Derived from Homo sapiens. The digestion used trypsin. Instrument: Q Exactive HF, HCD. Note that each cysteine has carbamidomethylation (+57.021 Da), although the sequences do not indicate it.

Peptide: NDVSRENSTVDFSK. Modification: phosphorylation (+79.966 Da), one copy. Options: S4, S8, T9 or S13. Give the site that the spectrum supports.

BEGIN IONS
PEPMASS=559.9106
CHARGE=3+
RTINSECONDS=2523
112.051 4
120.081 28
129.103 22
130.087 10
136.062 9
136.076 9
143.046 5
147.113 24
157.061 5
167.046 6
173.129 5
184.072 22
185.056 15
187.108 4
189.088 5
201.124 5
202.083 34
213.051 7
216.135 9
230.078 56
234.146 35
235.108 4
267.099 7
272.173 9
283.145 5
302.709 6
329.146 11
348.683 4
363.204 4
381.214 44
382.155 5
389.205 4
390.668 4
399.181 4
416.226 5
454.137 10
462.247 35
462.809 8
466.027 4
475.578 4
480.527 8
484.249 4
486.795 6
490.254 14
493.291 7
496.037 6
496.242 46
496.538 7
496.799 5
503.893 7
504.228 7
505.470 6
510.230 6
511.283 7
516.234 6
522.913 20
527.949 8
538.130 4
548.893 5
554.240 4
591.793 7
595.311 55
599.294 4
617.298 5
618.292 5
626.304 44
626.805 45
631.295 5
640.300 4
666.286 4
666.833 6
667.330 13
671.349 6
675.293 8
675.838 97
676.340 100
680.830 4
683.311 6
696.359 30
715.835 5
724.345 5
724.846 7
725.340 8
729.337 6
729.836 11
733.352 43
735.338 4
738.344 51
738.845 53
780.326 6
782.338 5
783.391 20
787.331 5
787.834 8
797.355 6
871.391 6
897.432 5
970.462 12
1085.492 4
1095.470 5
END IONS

The modification is located at S4, i.e. NDVS(+79.97)RENSTVDFSK. Checked against y10 2+ at 591.793, y7 at 783.391 and y8 at 897.432: S4 fits, no fit for S8. The evidence from y10 2+ at 591.793, y6 at 696.359 and y7 at 783.391 fits S4 and not T9. Evidence: y3 at 381.214, y4 at 496.242 and y5 at 595.311. Fits S4. Does not fit S13.

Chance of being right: 0.99
Peaks accounted for: immonium F at 120.081, y1-H2O at 129.103, y1-NH3 at 130.087, y1 at 147.113, internal TV-CO at 173.129, internal ST at 189.088, internal TV at 201.124, a2 at 202.083, b2-NH3 at 213.051, y2-H2O at 216.135, b2 at 230.078, y2 at 234.146, internal FS at 235.108, b3 at 329.146, y6 2+ at 348.683, y3-H2O at 363.204, y3 at 381.214, b7-H3PO4 2+ at 399.181, y4 at 496.242, precursor-NH3 3+ at 554.240, y10 2+ at 591.793, y5 at 595.311, y11-H3PO4 2+ at 626.304, y11-H3PO4 2+ isotope at 626.805, y11-H2O 2+ at 666.286, y11 2+ at 675.293, y12-H3PO4 2+ at 675.838, y12-H3PO4 2+ isotope at 676.340, b6-H3PO4 at 683.311, y6 at 696.359, y13-H3PO4 2+ at 733.352, y13 2+ at 782.338, y7 at 783.391, b7-H3PO4 at 797.355, y8 at 897.432